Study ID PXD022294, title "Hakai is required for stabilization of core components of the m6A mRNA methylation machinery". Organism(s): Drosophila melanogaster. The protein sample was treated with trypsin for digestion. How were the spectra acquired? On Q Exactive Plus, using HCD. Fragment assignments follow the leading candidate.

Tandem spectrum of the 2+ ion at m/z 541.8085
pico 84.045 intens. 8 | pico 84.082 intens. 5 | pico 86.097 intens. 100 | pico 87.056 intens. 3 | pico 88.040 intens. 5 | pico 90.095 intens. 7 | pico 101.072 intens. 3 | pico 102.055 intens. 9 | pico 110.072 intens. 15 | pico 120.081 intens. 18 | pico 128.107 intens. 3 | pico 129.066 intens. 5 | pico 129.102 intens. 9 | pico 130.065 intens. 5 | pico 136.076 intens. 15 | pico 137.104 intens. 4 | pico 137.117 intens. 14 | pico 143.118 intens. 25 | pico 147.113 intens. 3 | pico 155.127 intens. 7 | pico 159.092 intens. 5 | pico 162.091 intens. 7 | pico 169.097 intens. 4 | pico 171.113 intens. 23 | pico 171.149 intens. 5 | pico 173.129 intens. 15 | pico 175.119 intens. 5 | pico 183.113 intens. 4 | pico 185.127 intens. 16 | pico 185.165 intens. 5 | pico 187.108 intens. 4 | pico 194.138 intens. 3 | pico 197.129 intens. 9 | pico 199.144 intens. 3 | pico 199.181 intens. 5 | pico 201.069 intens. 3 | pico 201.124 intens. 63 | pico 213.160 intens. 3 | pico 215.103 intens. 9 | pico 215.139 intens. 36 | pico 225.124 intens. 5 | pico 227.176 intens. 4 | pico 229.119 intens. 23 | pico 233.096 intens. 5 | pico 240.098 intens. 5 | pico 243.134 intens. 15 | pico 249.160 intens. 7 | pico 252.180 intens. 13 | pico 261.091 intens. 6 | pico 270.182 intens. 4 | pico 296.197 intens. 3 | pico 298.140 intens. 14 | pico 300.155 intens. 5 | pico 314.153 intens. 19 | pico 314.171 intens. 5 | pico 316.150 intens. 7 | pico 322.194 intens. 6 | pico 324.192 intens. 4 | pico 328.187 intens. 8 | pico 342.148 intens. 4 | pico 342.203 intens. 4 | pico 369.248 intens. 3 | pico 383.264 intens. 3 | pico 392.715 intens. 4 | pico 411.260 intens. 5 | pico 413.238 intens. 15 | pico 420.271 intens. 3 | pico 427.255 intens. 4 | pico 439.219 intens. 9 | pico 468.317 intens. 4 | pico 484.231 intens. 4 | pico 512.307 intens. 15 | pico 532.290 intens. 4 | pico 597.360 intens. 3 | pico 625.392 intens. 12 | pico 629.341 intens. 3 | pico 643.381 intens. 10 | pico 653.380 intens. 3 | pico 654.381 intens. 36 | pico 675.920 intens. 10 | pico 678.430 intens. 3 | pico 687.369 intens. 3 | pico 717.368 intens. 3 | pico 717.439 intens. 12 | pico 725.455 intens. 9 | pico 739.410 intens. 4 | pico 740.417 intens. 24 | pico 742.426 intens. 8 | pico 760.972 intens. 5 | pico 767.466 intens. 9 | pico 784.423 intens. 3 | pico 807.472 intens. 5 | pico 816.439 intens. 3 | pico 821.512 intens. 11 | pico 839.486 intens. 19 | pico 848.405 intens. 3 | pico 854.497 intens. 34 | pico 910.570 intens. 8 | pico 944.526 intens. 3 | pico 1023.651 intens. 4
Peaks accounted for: 185.127 -> y1 +R[Label:13C(6)15N(4)], 369.248 -> y3 +LA, 468.317 -> y4 +V, 597.360 -> y5 +E, 654.381 -> y6 +G, 767.466 -> y7 +I, 854.497 -> y8 +S, 229.119 -> b2 +DI, 316.150 -> b3 +S, 298.140 -> b3-H2O, 88.040 -> a1, 201.124 -> a2, 300.155 -> int(IGE), 324.192 -> int(EVL-H2O), 342.203 -> int(EVL), 413.238 -> int(EVLA), 84.045 -> Imm-E-H2O, 86.097 -> Imm-L/I, 102.055 -> Imm-E
Candidate: DISIGEVLAR[Label:13C(6)15N(4)], confident
Share of listed intensity explained: 37% | Cleavages seen: 7 of 9 | Source protein: Identity crisis (idc, Q9VDQ3) | Protein's organism: Drosophila melanogaster | Precursor neutral mass: 1081.602 Da